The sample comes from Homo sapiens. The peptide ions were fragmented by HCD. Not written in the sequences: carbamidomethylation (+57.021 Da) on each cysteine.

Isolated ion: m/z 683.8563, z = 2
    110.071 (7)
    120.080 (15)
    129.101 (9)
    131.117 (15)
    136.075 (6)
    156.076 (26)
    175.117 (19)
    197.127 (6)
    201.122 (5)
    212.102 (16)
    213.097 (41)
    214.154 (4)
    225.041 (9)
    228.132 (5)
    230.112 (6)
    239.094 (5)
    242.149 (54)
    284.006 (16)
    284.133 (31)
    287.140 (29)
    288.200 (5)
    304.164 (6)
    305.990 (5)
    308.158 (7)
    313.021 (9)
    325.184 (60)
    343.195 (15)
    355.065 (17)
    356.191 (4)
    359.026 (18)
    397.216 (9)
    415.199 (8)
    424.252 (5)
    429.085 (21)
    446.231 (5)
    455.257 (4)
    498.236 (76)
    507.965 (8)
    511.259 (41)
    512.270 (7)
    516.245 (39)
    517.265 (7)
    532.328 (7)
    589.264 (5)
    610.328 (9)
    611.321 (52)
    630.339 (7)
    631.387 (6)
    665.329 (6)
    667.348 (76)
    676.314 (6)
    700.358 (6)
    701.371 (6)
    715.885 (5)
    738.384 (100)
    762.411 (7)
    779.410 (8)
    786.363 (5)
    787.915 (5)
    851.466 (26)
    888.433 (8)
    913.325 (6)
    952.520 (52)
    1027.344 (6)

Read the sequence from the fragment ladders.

Precursor: m/z 683.8563; charge: 2+; neutral mass: 1365.698 Da.

Reading from the C-terminal end, the y series starts at water plus a proton (19.018):
y1 156.076: +137.058 = H
y2 213.097: +57.021 = G
y3 284.133: +71.036 = A
y4 397.216: +113.083 = L/I
y5 511.259: +114.043 = N
y6 610.328: +99.069 = V
y7 667.348: +57.020 = G
y8 738.384: +71.036 = A
y9 851.466: +113.082 = L/I
y10 952.520: +101.054 = T
The gap from the last y ion to the whole peptide (MH+) is 414.19, which corresponds to an unresolved gap

b ladder from the N-terminus, baseline proton = 1.007:
b? 287.140: +286.133 = an unresolved gap
b? 415.199: +128.059 = Q
b? 516.245: +101.046 = T
b? 700.358: +184.113 = a gap that may be A + L/I (this step gives no order)

So far the sequence reads <gap 286.133>QTLAGVNLAGH, with masses in place of the unread parts. I and L are not distinguished.

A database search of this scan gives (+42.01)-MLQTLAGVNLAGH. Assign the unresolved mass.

(+42.01)-ML weighs 286.135, for the gap of 286.133.
Whole peptide: calculated 1365.707 Da, measured 1365.698.

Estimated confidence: firm
Fragment assignments: 738.38 [y(8)], 498.24 [b(4)-H2O], 667.35 [y(7)], 325.18 [int. LQT-H2O], 242.15 [int. LQ], 611.32 [b(5)-H2O], 952.52 [y(10)], 511.26 [y(5)], 213.10 [y(2)], 516.25 [b(4)], 284.13 [y(3)], 287.14 [b(2)], 156.08 [y(1)], 851.47 [y(9)], 212.10 [int. QT-H2O], 343.20 [int. LQT], 397.22 [y(4)], 610.33 [y(6)], 415.20 [b(3)], 110.07 [imm H], 230.11 [int. QT], 700.36 [b(6)], 228.13 [int. NL], 214.15 [int. LQ-CO], 356.19 [int. NLAG]